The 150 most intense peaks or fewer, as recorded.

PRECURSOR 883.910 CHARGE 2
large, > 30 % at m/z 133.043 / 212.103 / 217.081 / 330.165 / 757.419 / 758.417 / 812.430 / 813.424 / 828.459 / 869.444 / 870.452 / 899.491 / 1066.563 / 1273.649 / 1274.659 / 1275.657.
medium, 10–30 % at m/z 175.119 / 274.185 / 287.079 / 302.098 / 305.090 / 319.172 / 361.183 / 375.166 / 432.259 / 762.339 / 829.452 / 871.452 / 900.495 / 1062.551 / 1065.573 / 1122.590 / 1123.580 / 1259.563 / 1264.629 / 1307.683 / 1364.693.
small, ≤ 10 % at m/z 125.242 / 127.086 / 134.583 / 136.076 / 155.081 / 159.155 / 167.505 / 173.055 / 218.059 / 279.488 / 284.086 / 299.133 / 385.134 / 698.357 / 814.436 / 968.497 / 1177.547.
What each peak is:
y7 757.419
y12 1273.649
y8 828.459
y12 M+1 1274.659
y7 M+1 758.417
y9 899.491
y12 M+2 1275.657
immonium C(cam) 133.043
y4 432.259
y3 319.172
int SC(cam)G 305.090
y10 1062.551
y9 M+1 900.495
y1 175.119
int PNY 375.166
int SC(cam)G-H2O 287.079
int SPN 299.133
immonium Y 136.076
Best match: TSC(cam)GSPNYAAPEVISGR at M+1
Estimated probability: 90%
Modified residues: carbamidomethylation on C3; Monoisotopic mass: 1764.8101 Da; Matched intensity: 50%; Order not shown by the fragments: T1-S5, P6-N7, P11-V13, S15-G16

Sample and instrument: The sample was prepared from Homo sapiens. Conditions of this sample: material: ectopic endometriotic stromal cells; method: SILAC spike-in standard, Q Exactive LC-MS/MS. Enzyme: trypsin. Fragmentation by HCD.